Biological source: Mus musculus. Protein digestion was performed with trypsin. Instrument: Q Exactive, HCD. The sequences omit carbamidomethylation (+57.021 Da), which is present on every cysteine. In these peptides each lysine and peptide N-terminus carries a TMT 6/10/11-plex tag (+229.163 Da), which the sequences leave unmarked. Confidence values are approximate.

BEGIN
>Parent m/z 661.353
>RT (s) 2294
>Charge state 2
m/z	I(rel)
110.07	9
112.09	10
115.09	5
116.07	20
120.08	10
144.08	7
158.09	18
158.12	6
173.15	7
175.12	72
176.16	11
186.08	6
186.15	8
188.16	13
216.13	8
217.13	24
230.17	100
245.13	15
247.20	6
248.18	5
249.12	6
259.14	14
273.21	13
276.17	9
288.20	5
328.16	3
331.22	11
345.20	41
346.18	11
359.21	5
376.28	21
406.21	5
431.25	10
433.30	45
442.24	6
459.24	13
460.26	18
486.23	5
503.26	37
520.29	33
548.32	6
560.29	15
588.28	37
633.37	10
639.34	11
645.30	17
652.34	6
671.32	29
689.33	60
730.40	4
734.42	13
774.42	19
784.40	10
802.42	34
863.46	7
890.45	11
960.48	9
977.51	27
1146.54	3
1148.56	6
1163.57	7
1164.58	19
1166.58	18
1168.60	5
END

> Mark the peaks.
immonium R-NH3 (112.09), immonium F (120.08), y1-NH3 (158.09), y1 (175.12), int. PF-CO (217.13), cleaved tag (230.17), int. PF (245.13), int. FT (249.12), y2-NH3 (259.14), y2 (276.17), int. PFT-H2O (328.16), b1 (345.20), int. PFT (346.18), y3-NH3 (406.21), a2 (431.25), b2 (459.24), y4-NH3 (503.26), y4 (520.29), a3 (560.29), b3 (588.28), y5 (633.37), p-H2O 2+ (652.34), b4-H2O (671.32), b4 (689.33), y6 (734.42), a5 (774.42), b5-H2O (784.40), b5 (802.42), y7 (863.46), y8-NH3 (960.48), y8 (977.51)

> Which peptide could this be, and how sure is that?
DNETIPFTR
Confidence: 0.99